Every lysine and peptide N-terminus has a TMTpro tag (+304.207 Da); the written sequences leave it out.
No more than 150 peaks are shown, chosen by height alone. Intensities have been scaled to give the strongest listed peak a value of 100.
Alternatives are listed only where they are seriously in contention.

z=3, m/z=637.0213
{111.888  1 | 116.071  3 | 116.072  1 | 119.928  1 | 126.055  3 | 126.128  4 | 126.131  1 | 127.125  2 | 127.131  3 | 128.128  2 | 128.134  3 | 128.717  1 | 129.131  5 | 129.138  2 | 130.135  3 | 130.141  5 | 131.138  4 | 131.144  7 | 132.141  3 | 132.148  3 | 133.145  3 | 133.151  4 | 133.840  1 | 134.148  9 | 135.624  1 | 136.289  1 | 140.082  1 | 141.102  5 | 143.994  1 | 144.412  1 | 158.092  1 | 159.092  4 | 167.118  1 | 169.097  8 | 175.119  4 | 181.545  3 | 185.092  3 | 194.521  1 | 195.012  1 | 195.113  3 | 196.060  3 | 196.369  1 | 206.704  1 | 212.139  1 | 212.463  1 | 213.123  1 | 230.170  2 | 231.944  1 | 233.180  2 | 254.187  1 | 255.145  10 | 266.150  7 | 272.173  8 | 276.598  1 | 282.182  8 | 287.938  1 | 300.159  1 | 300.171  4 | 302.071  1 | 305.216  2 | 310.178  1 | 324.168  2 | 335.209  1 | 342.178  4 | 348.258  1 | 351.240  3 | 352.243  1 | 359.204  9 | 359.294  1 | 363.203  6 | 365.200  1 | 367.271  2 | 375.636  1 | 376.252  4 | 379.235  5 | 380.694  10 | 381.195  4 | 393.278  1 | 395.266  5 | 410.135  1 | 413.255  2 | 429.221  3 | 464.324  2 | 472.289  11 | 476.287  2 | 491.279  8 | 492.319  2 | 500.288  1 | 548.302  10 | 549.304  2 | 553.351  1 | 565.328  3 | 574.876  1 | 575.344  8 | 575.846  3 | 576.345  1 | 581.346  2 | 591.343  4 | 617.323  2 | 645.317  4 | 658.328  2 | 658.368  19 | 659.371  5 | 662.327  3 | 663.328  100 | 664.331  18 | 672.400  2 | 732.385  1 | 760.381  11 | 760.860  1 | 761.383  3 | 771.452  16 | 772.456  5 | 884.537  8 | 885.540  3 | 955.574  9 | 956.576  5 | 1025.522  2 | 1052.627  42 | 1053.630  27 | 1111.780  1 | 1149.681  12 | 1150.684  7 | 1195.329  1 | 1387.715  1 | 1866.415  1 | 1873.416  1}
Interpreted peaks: 175.119 [y1 +R]; 272.173 [y2 +P]; 359.204 [y3 +S]; 472.289 [y4 +L]; 658.368 [y5 +W]; 771.452 [y6 +L]; 884.537 [y7 +I]; 955.574 [y8 +A]; 1052.627 [y9 +P]; 1149.681 [y10 +P]; 575.344 [y10++]; 376.252 [b1 +A]; 491.279 [b2 +D]; 548.302 [b3 +G]; 663.328 [b4 +D]; 760.381 [b5 +P]; 1025.522 [b8 +PPA]; 158.092 [y1-NH3]; 255.145 [y2-NH3]; 342.178 [y3-NH3]; 645.317 [b4-H2O]; 348.258 [a1]; 732.385 [a5]; 141.102 [int. PA-CO]; 167.118 [int. PP-CO]; 169.097 [int. PA]; 185.092 [int. SP]; 195.113 [int. PP]; 266.150 [int. PPA]; 282.182 [int. PAI]; 300.171 [int. LW]; 363.203 [int. PPPA]; 379.235 [int. PPAI]; 395.266 [int. PAIL]; 413.255 [int. ILW]; 476.287 [int. PPPAI]; 492.319 [int. PPAIL]; 500.288 [int. LWLS]; 581.346 [int. PAILW]; 159.092 [immonium W]; 305.216 [cleaved tag]; 126.128 [tag reporter]; 126.131 [tag reporter]; 127.125 [tag reporter]; 127.131 [tag reporter]; 128.128 [tag reporter]; 128.134 [tag reporter]; 129.131 [tag reporter]; 129.138 [tag reporter]; 130.135 [tag reporter]; 130.141 [tag reporter]; 131.138 [tag reporter]; 131.144 [tag reporter]; 132.141 [tag reporter]; 132.148 [tag reporter]; 133.145 [tag reporter]; 133.151 [tag reporter]; 134.148 [tag reporter]; 549.304 [b3 isotope]; 575.846 [y10++ isotope]; 576.345 [y10++ 2nd isotope]; 659.371 [y5 isotope]; 664.331 [b4 isotope]; 761.383 [b5 isotope]; 772.456 [y6 isotope]; 885.540 [y7 isotope]; 956.576 [y8 isotope]; 1053.630 [y9 isotope]; 1150.684 [y10 isotope]
Peptide call: ADGDPPPAILWLSPR - high
Modified residues: only the fixed ones | Chemical formula: C82[13C]7H138N20[15N]2O24 | Theoretical neutral mass: 1908.0430 Da | Share of listed intensity explained: 84% | Backbone bonds with an ion: 14 of 14 | Order not shown by the fragments: none

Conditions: The analysed material came from Mus musculus. Experimental condition: strain: Ts65Dn x B6C3F1 offspring; material: cerebral cortex synaptic fraction; extract: Triton-insoluble synaptic fraction. Protease used: trypsin. The instrument used was Orbitrap Fusion.